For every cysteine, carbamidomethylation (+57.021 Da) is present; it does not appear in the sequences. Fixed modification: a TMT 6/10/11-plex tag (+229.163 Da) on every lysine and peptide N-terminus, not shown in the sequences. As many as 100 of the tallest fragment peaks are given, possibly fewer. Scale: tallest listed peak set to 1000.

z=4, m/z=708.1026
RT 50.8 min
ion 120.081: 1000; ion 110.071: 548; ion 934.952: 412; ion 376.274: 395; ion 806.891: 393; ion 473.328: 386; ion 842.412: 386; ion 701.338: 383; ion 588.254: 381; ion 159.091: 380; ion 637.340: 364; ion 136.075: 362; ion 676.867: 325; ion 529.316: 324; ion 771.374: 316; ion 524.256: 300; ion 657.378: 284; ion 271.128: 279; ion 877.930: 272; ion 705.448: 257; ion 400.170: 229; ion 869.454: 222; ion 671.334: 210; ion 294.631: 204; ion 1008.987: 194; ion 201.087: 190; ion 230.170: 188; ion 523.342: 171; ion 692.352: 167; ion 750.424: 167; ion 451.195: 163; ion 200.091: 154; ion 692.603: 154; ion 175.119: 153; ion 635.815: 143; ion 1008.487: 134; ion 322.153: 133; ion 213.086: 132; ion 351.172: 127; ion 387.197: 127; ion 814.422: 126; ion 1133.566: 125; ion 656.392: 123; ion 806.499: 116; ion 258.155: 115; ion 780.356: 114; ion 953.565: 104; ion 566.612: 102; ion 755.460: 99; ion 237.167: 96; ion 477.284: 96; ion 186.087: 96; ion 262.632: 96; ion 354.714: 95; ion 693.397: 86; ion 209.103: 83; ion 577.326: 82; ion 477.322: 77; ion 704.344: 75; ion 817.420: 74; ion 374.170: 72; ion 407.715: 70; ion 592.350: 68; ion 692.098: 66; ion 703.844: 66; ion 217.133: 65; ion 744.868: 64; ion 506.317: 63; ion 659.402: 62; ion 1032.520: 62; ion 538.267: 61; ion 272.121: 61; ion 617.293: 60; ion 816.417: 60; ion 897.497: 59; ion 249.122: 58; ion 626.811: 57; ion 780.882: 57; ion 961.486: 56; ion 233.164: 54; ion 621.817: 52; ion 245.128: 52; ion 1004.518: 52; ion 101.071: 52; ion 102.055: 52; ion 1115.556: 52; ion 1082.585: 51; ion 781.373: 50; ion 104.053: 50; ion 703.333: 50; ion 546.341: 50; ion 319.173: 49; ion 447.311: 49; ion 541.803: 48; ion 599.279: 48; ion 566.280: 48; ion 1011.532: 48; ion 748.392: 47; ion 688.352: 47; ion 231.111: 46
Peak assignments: imm Q 101.07, imm E 102.06, imm M 104.05, imm H 110.07, imm F 120.08, imm Y 136.08, y1 175.12, int(AN) 186.09, int(AE) 201.09, int(HA) 209.10, int(PD) 213.09, tag ion 230.17, y2-64 258.16, y4-64^2 262.63, int(AAE) 272.12, y4^2 294.63, y5-64^2 319.17, y2 322.15, y5^2 351.17, y3-64 387.20, y6^2 407.72, y3 451.20, y4-64 524.26, b3 529.32, y8^2 538.27, y15^3 566.28, y4 588.25, b9-18^2 626.81, b9^2 635.82, y5-64 637.34, b4 657.38, b10^2 671.33, precursor-64^4 692.10, precursor-64^4 iso1 692.35, precursor-64^4 iso2 692.60, y5 701.34, precursor-17^4 703.84, y13^2 744.87, y6-64 750.42, b12^2 771.37, b13^2 806.89, y6 814.42, b14^2 842.41, b6 869.45, b15^2 877.93, y7-64 897.50, b16^2 934.95, y7 961.49, a7 1004.52, b17^2 1008.49, b17^2 iso1 1008.99, y8-64 1011.53, b7 1032.52, b8-18 1115.56, b8 1133.57
Peptide matches:
#1 ALDQPDYTHAAEAAANFILHEM[+15.9949]R (99%)
Mods: oxidation on M22 | Molecular formula: C121[13C]4H190N33[15N]O39S | Theoretical neutral mass: 2828.3755 Da | Error: +2.1 ppm | Intensity explained: 67% | Bonds covered: 18 of 22 | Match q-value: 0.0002 | Residues whose order the peaks leave open: A1-D3, P5-D6, A11-E12

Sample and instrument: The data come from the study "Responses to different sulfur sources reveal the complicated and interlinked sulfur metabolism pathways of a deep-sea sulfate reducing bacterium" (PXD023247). Origin (species): Oceanidesulfovibrio marinus. Conditions of this sample: run type: fraction series; strain: CS1; material: cells. enzyme=trypsin. Acquisition details: instrument Q Exactive Plus, fragmentation HCD.